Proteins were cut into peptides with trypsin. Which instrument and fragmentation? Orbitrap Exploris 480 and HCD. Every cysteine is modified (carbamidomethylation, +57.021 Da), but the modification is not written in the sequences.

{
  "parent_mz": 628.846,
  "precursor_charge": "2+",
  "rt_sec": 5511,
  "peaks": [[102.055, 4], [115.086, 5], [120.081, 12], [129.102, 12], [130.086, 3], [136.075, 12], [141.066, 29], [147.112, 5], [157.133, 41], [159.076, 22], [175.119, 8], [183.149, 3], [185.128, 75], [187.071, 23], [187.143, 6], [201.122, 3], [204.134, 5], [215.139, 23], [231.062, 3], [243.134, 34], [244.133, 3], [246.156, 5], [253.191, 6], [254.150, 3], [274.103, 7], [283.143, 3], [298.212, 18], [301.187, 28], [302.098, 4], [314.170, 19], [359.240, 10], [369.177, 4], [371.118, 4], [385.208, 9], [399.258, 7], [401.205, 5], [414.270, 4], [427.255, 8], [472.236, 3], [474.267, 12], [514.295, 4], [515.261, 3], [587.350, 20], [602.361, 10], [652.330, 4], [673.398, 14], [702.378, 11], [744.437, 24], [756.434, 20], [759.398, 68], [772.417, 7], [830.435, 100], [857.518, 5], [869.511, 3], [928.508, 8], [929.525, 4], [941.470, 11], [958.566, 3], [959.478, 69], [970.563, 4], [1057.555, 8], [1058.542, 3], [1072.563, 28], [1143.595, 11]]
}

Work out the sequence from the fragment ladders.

Precursor (2+) at m/z 628.846: neutral mass 1255.677 Da.

From a start of water plus a proton (19.018), the y ions read from the C-terminal end:
y1 175.119: +156.101 = R
y2 246.156: +71.037 = A
y3 359.240: +113.084 = L/I
y4 474.267: +115.027 = D
y5 587.350: +113.083 = L/I
y6 702.378: +115.028 = D
y7 759.398: +57.020 = G
y8 830.435: +71.037 = A
y9 959.478: +129.043 = E
y10 1072.563: +113.085 = L/I
y11 1143.595: +71.032 = A
Beyond the last y ion, up to the whole peptide (MH+): 113.09 = L/I

For the b series, read from the N-terminus and start from a proton (1.007):
b2 185.128: +184.121 = a gap that may be A + L/I (this step gives no order)
b3 298.212: +113.084 = L/I
b4 427.255: +129.043 = E

Calculated mass 1255.677 Da; matched peptide LALEAGDIDIAR. The steps do not tell L from I, so the letters chosen there are not shown by the ladders.

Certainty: 0.99
Peak labels: imm E (102.06); a2 (157.13); y1 (175.12); b2 (185.13); int LE-28 (215.14); int LE (243.13); y2 (246.16); b3 (298.21); int ALE (314.17); y3 (359.24); int ALEA (385.21); a4 (399.26); b4 (427.26); y4 (474.27); y5 (587.35); b7-18 (652.33); y6 (702.38); y7 (759.40); y8 (830.44); y9-18 (941.47); y9 (959.48); y10 (1072.56); y11 (1143.60)